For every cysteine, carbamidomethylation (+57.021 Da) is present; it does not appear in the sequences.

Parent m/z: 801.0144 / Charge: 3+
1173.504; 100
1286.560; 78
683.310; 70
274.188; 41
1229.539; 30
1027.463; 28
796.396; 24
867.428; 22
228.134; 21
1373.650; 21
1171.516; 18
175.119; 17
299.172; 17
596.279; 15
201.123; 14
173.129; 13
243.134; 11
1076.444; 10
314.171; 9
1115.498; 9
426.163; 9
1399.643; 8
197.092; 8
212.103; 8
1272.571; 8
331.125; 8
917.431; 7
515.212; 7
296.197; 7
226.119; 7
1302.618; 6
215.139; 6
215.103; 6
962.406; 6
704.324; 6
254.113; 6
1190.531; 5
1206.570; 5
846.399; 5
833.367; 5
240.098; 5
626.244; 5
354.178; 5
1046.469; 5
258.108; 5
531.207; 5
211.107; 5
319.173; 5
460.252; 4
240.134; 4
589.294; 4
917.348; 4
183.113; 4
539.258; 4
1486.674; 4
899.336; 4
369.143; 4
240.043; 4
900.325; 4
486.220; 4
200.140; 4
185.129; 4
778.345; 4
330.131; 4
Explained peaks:
y1 175.119
b2-H2O 197.092
b2 215.103
b3-H2O 254.113
y2 274.188
internal VVP 296.197
internal AEE 330.131
internal TGGD 331.125
b5-H2O 426.163
y4 460.252
internal EEQV 486.220
b6 515.212
y5 589.294
b7-H2O 626.244
y6 704.324
y7 833.367
y8 962.406
y9 1076.444
y10 1173.504
y11 1272.571
ID: (ac)-ATGGDAEEEQVVPNEEDEADVR
ID confidence: 0.99
Other candidates: none
Modifications: acetylation on the N-terminus | Chemical formula: C96H149N27O45 | Calculated mass: 2400.0201 Da | Precursor mass error: +0.5 ppm | Backbone bonds with an ion: 12 of 21 | Source protein: Serine/threonine/tyrosine-interacting-like protein 2 (Styxl2, Q148W8) | Residues: 2-23 | Measured neutral mass: 2400.021 Da | Order not shown by the fragments: A1-T2, G3-A6, E7-V11, A19-D20

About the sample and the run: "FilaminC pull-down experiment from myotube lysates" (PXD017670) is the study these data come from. Organisms in this study: Homo sapiens and Mus musculus. Sample conditions: strain: C2 myotubes; material: myotube lysate pull-down eluate (gel band). The enzyme used for digestion was trypsin. These spectra were measured on Q Exactive. Fragment peaks have been charge-reduced to 1+ wherever their charge could be determined.